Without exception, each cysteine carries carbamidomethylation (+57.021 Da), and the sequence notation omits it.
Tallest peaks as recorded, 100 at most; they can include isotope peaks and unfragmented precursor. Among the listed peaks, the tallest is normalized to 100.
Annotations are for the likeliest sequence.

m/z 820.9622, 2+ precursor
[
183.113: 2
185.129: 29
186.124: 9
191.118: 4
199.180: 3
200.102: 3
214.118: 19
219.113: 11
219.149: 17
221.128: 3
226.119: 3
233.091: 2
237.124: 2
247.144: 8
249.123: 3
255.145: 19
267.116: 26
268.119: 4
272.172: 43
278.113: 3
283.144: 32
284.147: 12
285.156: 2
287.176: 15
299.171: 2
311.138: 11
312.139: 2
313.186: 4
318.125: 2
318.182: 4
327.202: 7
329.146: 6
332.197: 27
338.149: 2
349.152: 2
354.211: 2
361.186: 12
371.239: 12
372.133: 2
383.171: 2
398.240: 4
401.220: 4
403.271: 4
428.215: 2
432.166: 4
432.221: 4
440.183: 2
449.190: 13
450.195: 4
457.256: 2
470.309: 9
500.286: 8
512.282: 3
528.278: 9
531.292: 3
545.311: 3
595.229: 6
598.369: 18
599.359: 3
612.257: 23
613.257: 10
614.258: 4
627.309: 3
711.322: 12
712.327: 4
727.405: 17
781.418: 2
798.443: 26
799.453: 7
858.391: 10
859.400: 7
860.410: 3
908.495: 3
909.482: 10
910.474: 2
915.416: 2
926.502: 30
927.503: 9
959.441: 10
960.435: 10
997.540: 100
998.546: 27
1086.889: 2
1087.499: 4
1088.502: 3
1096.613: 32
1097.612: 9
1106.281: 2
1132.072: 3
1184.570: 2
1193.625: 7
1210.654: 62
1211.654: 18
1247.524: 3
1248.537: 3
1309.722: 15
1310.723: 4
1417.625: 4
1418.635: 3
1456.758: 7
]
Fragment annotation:
- b2, 185.13
- VN-CO internal, 186.12
- AF-CO internal, 191.12
- AQ internal, 200.10
- VN internal, 214.12
- AF internal, 219.11
- FV-CO internal, 219.15
- FV internal, 247.14
- y2-NH3, 255.15
- y2, 272.17
- NVA internal, 285.16
- VAQ internal, 299.17
- VNV internal, 313.19
- AFV internal, 318.18
- QVV internal, 327.20
- QAE internal, 329.15
- b3, 332.20
- y3-NH3, 354.21
- FVN internal, 361.19
- y3, 371.24
- AEQV internal, 428.22
- AFVN internal, 432.22
- y4, 470.31
- b5-NH3, 528.28
- b5, 545.31
- y5, 598.37
- y6, 727.41
- y7-NH3, 781.42
- y7, 798.44
- y7 isotope, 799.45
- y8-H2O, 908.50
- y8-NH3, 909.48
- y8, 926.50
- y8 isotope, 927.50
- y9, 997.54
- y9 isotope, 998.55
- y10, 1096.61
- y10 isotope, 1097.61
- y11-NH3, 1193.63
- y11, 1210.65
- y11 isotope, 1211.65
- y12, 1309.72
- y12 isotope, 1310.72
Top hit: IAFVNVAQAEQVVPR (confidence 99%)
Mods: none
Calculated mass: 1639.9046 Da
Intensity explained: 67%
Protein: Glycerol-3-phosphate dehydrogenase (LMXM_28_0240, E9AZI5)
Location: 561-575
Protein's organism: Leishmania mexicana
Stretches of unproven order: I1-A2, P14-R15

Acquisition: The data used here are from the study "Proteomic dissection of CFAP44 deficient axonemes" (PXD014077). This one is from Leishmania mexicana MHOM/GT/2001/U1103. Sample details: strain: MHOM/GT/2001/U1103 Cas9 T7; material: flagellar skeletons (axonemes) of promastigotes; genotype: parental (Cas9 T7); extract: detergent- and salt-insoluble flagellar skeleton fraction. The sample was digested using trypsin. Run on Q Exactive, fragmented with HCD.